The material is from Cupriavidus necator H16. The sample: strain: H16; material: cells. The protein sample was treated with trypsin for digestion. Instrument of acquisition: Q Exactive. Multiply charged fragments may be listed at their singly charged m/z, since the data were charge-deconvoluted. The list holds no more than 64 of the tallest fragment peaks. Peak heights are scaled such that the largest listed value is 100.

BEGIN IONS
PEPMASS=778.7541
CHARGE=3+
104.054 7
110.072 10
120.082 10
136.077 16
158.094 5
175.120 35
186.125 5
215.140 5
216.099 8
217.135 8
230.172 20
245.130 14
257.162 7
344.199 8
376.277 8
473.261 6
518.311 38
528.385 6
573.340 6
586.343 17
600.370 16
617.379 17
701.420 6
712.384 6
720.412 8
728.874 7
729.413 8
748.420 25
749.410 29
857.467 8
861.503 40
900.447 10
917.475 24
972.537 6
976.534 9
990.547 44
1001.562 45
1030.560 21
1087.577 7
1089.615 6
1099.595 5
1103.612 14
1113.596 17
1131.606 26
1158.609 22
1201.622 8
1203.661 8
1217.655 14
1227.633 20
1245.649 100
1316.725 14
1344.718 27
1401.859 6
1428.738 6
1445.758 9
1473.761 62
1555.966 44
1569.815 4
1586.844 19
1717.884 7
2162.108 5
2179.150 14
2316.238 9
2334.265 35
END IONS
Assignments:
y(1) +R 175.120
y(4) +PFV 518.311
y(5) +V 617.379
y(6) +M 748.420
y(7) +I 861.503
y(8) +E 990.547
y(9) +V 1089.615
y(10) +N 1203.661
b(3) +[TMT6plex]-VRD 600.370
b(4) +E 729.413
b(6) +MG 917.475
b(7) +L 1030.560
b(8) +T 1131.606
b(9) +N 1245.649
b(10) +V 1344.718
b(11) +E 1473.761
b(12) +I 1586.844
b(13) +M 1717.884
y(1)-NH3 158.094
y(2)-NH3 257.162
y(8)-H2O 972.537
b(4)-NH3 712.384
b(6)-NH3 900.447
b(8)-H2O 1113.596
b(9)-H2O 1227.633
b(11)-NH3++ 728.874
b(12)-NH3 1569.815
a(4) 701.420
a(8) 1103.612
a(9) 1217.655
a(10) 1316.725
a(11) 1445.758
prec 2334.265
internal-LT 215.140
internal-TN 216.099
internal-IM 245.130
internal-IMV 344.199
M immonium 104.054
F immonium 120.082
cleaved tag 230.172
Putative peptide: [TMT6plex]-VRDEMGLTNVEIMVPFVR - 0.99
Theoretical neutral mass: 2333.2438 Da; Bond coverage: 12 of 17; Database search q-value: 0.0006; Protein's organism: Cupriavidus necator; Precursor neutral mass: 2333.240 Da